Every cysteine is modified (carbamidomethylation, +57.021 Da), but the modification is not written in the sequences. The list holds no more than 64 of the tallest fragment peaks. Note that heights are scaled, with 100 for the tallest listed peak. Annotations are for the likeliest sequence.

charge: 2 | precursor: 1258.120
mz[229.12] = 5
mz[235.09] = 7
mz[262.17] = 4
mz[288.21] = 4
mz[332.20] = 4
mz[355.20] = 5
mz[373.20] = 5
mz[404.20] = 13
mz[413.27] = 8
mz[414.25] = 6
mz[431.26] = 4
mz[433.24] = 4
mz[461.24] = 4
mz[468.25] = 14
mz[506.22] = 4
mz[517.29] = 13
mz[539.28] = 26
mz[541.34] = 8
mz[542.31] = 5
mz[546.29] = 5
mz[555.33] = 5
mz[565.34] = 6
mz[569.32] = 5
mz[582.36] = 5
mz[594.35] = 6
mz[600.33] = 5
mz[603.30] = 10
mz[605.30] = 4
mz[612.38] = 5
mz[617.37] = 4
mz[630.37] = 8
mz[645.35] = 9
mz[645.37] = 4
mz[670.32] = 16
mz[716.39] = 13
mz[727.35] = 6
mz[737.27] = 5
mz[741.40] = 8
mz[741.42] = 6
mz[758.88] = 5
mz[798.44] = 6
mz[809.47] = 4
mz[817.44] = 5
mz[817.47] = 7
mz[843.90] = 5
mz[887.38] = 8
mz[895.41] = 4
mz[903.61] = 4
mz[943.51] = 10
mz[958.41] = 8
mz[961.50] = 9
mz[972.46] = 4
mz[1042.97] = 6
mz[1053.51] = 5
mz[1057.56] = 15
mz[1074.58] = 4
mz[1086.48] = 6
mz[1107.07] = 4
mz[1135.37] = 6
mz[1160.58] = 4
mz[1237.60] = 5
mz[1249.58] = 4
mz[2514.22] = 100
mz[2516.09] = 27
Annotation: 539.28 y(5); 670.32 y(6); 468.25 y(4); 716.39 b(7); 645.35 b(6); 961.50 b(10); 958.41 y(9); 887.38 y(8); 727.35 y(7); 1042.97 y(22)++; 1086.48 y(11); 817.44 b(8); 546.29 b(5); 461.24 FVDV internal; 332.20 b(3); 617.37 a(6); 431.26 b(4); 1074.58 b(11)
Putative peptide: LAFVDVATGSLGQGLGAACGMAYTGK
How sure: confident
PTMs: only the fixed ones; Formula: C109H175N29O35S2; Intensity explained: 28%; Bond coverage: 15 of 25; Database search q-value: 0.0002; Precursor neutral mass: 2514.225 Da; Order not fixed by the main ion series: L1-F3, G9-S10, G12-L15, G16-A17, Y23-K26

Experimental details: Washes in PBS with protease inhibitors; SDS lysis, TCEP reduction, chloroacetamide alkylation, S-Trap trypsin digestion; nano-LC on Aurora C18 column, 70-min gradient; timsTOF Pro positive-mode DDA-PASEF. The sample: extract: PBS wash with protease inhibitors. Cleaved with trypsin. Spectra from timsTOF Pro.